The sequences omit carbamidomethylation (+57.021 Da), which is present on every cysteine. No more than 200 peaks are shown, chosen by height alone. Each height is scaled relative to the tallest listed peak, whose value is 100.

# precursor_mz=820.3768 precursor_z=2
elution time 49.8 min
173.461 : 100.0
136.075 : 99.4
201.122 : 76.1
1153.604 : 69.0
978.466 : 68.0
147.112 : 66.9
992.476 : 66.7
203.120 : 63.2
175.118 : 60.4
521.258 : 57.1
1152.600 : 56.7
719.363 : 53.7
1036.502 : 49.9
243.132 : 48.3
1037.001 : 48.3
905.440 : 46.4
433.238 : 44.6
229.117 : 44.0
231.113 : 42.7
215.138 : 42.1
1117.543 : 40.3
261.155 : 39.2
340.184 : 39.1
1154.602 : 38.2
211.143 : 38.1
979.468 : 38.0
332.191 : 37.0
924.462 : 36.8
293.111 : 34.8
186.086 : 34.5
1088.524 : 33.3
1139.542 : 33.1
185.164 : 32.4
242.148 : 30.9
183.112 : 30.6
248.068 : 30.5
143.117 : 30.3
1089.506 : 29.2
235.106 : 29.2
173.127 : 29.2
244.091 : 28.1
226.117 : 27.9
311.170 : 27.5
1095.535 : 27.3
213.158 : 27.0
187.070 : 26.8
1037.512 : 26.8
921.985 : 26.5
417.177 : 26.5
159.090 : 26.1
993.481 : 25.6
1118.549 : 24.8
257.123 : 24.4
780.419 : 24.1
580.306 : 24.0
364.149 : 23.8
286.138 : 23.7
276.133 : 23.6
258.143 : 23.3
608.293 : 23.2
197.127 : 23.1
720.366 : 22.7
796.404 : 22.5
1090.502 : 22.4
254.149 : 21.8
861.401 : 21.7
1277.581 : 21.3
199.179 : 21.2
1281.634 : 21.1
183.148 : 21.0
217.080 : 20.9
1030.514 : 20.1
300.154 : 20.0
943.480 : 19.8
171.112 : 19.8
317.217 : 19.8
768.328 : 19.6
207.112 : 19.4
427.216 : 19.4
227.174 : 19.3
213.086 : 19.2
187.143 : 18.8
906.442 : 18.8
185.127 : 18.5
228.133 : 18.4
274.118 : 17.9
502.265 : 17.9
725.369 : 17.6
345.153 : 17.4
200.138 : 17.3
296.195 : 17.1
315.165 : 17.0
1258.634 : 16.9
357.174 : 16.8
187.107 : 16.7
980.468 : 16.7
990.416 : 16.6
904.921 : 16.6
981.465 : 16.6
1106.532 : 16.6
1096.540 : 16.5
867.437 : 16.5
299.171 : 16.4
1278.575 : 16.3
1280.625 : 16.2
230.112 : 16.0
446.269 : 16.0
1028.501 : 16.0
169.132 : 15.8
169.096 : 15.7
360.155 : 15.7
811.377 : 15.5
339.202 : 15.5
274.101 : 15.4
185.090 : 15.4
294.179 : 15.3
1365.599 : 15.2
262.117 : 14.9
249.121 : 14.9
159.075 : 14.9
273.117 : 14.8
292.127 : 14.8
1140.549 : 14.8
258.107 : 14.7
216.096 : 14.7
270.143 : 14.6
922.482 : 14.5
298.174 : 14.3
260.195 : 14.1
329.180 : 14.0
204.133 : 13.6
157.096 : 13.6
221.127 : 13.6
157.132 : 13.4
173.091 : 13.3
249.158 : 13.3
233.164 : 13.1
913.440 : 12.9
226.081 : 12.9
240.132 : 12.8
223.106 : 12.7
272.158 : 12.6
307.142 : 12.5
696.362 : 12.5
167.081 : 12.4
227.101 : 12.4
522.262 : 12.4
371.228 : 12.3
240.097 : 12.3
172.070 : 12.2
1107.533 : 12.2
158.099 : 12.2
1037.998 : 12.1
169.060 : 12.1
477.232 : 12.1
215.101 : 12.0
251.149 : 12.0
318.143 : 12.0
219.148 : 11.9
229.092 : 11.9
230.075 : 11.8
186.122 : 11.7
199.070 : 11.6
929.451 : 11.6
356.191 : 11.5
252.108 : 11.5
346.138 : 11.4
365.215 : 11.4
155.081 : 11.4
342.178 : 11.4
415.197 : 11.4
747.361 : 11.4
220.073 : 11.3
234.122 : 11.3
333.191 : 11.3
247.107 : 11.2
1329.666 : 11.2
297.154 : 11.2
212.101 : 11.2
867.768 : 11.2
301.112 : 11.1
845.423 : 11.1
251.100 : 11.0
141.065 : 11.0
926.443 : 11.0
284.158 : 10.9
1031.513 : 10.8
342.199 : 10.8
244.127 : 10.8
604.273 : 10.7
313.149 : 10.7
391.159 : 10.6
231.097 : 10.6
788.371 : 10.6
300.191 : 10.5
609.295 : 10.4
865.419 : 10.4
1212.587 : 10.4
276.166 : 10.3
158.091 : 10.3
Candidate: AGFSCSSYSLFTANK, probability 0.99
Mass error: +2.6 ppm
Intensity explained: 13%
Bond coverage: 11 of 14
Observed mass: 1638.739 Da
Residues whose order the peaks leave open: A1-F3, S9-L10
Peaks accounted for: immonium Y at 136.075; y1 at 147.112; y2-NH3 at 244.127; y2 at 261.155; b3 at 276.133; y3-NH3 at 315.165; y3 at 332.191; y3 M+1 at 333.191; b4-H2O at 345.153; y4 at 433.238; y5 at 580.306; y7 at 780.419; y8 at 943.480; y9 at 1030.514; y9 M+1 at 1031.513; y10 at 1117.543; y10 M+1 at 1118.549; y11 at 1277.581; y11 M+1 at 1278.575

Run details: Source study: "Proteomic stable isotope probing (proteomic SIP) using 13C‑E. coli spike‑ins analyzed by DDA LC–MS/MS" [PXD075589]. Experimental condition: organism: mouse gut microbiome with Escherichia coli spike-in; material: feces peptides spiked with E. coli peptides; treatment: 13C-labeled E. coli peptide spike-in; dose: 50 atom% 13C. The proteins underwent trypsin digestion. Data were collected with HCD fragmentation on Orbitrap Fusion.